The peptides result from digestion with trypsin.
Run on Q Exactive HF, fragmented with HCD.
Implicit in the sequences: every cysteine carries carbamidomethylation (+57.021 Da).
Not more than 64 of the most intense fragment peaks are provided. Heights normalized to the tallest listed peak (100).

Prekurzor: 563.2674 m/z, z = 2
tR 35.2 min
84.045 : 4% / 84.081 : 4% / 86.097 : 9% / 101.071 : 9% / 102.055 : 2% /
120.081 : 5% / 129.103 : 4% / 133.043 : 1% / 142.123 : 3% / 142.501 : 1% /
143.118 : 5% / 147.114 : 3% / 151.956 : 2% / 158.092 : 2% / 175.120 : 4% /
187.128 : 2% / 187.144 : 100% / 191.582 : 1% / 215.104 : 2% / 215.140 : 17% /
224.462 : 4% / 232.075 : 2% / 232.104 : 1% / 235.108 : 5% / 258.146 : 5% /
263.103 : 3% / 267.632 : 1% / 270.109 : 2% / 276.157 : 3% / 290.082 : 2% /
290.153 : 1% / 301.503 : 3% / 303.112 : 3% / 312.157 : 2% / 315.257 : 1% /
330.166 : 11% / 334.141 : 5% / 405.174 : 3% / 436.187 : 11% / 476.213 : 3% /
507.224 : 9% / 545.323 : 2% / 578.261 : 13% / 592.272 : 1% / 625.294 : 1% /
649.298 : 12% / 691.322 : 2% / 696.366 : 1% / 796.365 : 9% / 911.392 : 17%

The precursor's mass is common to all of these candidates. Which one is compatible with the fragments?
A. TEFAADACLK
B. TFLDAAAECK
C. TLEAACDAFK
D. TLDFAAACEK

Final answer: D, TLDFAAACEK. Count the b and y ions that match: 1 for A, 5 for B, 3 for C and 10 for D.

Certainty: 0.99
Ions assigned:
84.045,Imm-E-H2O
84.081,Imm-K-NH3
86.097,Imm-L/I
102.055,Imm-E
120.081,Imm-F
129.103,y1-H2O
133.043,Imm-C(cam)
147.114,y1
187.144,a2
215.140,b2
232.075,int. AC
235.108,int. DF-CO
258.146,y2-H2O
263.103,int. DF
276.157,y2
290.082,int. CE
290.153,int. FAA
303.112,int. AAC
312.157,b3-H2O
330.166,b3
334.141,int. DFA
436.187,y3
507.224,y4
578.261,y5
649.298,y6
796.365,y7
911.392,y8